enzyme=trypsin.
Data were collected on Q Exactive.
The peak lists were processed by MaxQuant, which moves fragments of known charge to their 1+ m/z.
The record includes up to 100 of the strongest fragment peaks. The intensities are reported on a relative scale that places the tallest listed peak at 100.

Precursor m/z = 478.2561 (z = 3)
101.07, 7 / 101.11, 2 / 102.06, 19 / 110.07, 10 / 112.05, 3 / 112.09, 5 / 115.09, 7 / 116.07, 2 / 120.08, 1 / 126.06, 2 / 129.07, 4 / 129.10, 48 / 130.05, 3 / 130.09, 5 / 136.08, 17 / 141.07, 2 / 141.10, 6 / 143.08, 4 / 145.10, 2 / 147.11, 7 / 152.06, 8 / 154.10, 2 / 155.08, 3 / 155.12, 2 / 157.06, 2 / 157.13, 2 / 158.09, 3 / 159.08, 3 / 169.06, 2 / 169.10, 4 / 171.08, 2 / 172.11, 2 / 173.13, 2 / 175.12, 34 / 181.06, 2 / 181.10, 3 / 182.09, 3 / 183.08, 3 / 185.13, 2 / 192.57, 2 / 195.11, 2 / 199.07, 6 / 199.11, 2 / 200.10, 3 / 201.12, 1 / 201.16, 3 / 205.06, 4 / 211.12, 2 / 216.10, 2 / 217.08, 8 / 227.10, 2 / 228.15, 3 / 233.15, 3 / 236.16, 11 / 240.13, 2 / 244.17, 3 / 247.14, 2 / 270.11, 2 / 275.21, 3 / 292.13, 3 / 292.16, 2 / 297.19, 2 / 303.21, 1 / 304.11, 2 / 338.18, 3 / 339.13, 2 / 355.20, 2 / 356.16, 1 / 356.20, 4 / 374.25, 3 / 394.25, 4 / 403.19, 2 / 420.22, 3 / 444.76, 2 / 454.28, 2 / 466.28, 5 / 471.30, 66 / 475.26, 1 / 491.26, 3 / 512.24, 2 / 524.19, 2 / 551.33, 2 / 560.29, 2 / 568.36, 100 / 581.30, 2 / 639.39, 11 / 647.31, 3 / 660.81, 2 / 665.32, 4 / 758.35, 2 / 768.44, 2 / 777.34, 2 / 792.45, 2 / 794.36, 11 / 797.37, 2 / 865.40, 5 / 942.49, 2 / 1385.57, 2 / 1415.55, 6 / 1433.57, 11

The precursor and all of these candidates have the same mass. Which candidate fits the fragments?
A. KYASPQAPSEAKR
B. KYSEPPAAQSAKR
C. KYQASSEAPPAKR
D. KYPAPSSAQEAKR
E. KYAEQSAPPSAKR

Answer: C

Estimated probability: 0.99
Annotation: y5 at 568.36; y4 at 471.30; y1 at 175.12; E immonium at 102.06; Y immonium at 136.08; b7 at 794.36; y4++ at 236.16; y6 at 639.39; int SE at 217.08; Q immonium at 101.07; int AP-CO at 141.10; int SE-H2O at 199.07; b8 at 865.40; R-NH3 immonium at 112.09; int PPAK at 394.25; b6 at 665.32; int AP at 169.10; b4 at 491.26; int YQ at 292.13; b6-H2O at 647.31; b3 at 420.22; y3 at 374.25; y1-NH3 at 158.09; int QA at 200.10; int AS at 159.08; y4-NH3 at 454.28; b7-NH3 at 777.34; int PAK at 297.19; int SSE at 304.11; b3-NH3 at 403.19; int PP at 195.11; b2 at 292.16; int AS-H2O at 141.07; y5-NH3 at 551.33; int QA-CO at 172.11; b5-H2O at 560.29; y7 at 768.44; y9 at 942.49; a1 at 101.11; y2 at 303.21